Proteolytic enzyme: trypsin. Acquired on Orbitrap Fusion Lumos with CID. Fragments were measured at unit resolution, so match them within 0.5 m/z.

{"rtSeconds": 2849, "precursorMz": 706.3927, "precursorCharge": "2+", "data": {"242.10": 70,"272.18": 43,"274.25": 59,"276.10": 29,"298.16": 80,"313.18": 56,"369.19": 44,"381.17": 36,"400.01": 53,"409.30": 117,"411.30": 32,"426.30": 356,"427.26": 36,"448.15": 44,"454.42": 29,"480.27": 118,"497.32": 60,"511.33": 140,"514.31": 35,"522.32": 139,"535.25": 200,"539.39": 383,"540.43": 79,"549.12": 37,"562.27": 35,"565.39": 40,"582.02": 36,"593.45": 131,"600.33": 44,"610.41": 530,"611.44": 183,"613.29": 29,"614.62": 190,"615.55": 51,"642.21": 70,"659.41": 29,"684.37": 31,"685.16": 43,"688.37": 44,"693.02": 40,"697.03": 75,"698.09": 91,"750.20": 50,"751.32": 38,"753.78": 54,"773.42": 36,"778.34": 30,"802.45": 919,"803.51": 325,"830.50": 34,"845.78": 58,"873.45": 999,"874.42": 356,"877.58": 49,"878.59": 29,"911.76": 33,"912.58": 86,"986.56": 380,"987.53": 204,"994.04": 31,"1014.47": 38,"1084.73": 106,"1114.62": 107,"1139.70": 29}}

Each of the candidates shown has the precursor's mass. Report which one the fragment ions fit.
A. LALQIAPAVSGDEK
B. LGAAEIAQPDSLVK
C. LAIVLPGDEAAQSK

A - LALQIAPAVSGDEK.

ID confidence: 0.99
Matched peaks: 276.10 is y2+ | 298.16 is b3+ | 409.30 is b4-NH3+ | 426.30 is b4+ | 427.26 is b4+ isotope | 448.15 is y4+ | 511.33 is a5+ | 522.32 is b5-NH3+ | 535.25 is y5+ | 539.39 is b5+ | 540.43 is b5+ isotope | 593.45 is b6-NH3+ | 610.41 is b6+ | 611.44 is b6+ isotope | 614.62 is y12++ | 688.37 is y7-NH3+ | 802.45 is y8+ | 803.51 is y8+ isotope | 873.45 is y9+ | 874.42 is y9+ isotope | 877.58 is b9+ | 878.59 is b9+ isotope | 986.56 is y10+ | 987.53 is y10+ isotope | 1114.62 is y11+